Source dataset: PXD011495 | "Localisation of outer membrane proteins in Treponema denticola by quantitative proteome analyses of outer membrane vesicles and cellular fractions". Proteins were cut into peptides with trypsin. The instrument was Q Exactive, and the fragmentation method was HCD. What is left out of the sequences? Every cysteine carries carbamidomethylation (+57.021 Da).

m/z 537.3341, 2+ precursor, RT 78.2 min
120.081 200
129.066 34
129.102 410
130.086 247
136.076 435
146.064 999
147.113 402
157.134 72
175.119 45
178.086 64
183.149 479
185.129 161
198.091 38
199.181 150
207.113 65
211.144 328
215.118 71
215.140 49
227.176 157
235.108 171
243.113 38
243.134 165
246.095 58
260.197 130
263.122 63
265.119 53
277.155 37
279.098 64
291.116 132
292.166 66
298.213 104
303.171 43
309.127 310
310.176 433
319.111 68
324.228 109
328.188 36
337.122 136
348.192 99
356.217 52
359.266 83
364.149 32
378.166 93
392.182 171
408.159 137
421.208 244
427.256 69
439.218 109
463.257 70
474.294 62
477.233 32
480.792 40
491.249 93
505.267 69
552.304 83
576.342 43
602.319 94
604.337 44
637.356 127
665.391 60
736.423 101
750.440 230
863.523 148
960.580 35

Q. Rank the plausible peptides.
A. LPLLYDVLK - firm

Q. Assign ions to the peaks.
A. y1-H2O 129.102, y1-NH3 130.086, immonium Y 136.076, y1 147.113, a2 183.149, b2 211.144, y2 260.197, y5-H2O++ 310.176, b3 324.228, DVL internal 328.188, y3 359.266, YDV internal 378.166, LYD internal 392.182, y4 474.294, y8++ 480.792, LYDV internal 491.249, LLYD internal 505.267, PLLYD internal 602.319, y5 637.356, y6 750.440, y7 863.523, y8 960.580

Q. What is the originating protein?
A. Glycerophosphoryl diester phosphodiesterase, putative (TDE_0799, Q73PK0), residues 109 to 117.

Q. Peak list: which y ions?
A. y1, y2, y3, y4, y5, y6, y7 and y8.